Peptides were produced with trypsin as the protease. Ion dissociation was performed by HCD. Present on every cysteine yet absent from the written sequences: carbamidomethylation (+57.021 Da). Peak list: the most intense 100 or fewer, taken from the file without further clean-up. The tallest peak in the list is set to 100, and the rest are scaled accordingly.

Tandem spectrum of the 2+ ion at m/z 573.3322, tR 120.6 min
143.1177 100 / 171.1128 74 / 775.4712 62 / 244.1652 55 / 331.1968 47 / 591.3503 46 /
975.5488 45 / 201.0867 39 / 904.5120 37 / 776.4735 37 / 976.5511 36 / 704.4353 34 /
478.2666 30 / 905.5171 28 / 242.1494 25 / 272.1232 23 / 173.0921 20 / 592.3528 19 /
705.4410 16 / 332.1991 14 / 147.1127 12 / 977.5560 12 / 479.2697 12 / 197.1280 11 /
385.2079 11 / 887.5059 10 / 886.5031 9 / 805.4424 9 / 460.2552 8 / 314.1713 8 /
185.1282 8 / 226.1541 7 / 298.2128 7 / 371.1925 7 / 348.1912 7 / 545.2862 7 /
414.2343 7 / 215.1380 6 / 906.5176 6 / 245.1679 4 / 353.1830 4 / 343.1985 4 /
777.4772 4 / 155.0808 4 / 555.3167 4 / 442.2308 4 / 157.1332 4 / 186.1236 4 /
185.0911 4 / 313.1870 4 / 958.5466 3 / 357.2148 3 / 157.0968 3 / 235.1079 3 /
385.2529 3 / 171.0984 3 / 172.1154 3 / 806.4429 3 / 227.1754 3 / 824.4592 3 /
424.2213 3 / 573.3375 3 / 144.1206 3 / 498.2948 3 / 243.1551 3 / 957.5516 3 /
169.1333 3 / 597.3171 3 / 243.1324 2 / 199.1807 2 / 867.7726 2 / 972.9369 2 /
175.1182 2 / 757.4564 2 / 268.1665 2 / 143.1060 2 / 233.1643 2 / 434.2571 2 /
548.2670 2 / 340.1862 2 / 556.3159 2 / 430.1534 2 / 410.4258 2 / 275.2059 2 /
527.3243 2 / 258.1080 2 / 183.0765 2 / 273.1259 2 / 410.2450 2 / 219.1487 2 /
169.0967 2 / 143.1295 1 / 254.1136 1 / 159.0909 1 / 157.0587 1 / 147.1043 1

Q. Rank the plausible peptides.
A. GLAEAILFSPK
Estimated probability: 99%
Runners-up: none

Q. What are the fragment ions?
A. 147.1127 = y_1 +K, 244.1652 = y_2 +P, 331.1968 = y_3 +S, 478.2666 = y_4 +F, 591.3503 = y_5 +L, 704.4353 = y_6 +I, 775.4712 = y_7 +A, 904.5120 = y_8 +E, 975.5488 = y_9 +A, 171.1128 = b_2 +GL, 242.1494 = b_3 +A, 371.1925 = b_4 +E, 442.2308 = b_5 +A, 555.3167 = b_6 +I, 226.1541 = y_2-H2O, 313.1870 = y_3-H2O, 314.1713 = y_3-NH3, 460.2552 = y_4-H2O, 757.4564 = y_7-H2O, 886.5031 = y_8-H2O, 353.1830 = b_4-H2O, 424.2213 = b_5-H2O, 143.1177 = a_2, 343.1985 = a_4, 414.2343 = a_5, 157.0968 = int. SP-CO, 157.1332 = int. LA-CO, 173.0921 = int. AE-CO, 183.0765 = int. AE-H2O, 185.0911 = int. SP, 185.1282 = int. LA, 199.1807 = int. IL-CO, 201.0867 = int. AE, 227.1754 = int. IL, 235.1079 = int. FS, 254.1136 = int. AEA-H2O, 272.1232 = int. AEA, 298.2128 = int. AIL, 348.1912 = int. LFS, 385.2079 = int. LAEA, 144.1206 = a_2 M+1, 172.1154 = b_2 M+1, 243.1551 = b_3 M+1, 245.1679 = y_2 M+1, 273.1259 = int. AEA M+1, 332.1991 = y_3 M+1, 479.2697 = y_4 M+1, 556.3159 = b_6 M+1, 592.3528 = y_5 M+1, 705.4410 = y_6 M+1, 776.4735 = y_7 M+1, 777.4772 = y_7 M+2, 887.5059 = y_8-H2O M+1, 905.5171 = y_8 M+1, 906.5176 = y_8 M+2, 976.5511 = y_9 M+1, 977.5560 = y_9 M+2

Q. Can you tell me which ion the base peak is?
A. m/z 143.1177 corresponds to a_2, i.e. the first 2 residues (GL), charge 1+, minus CO.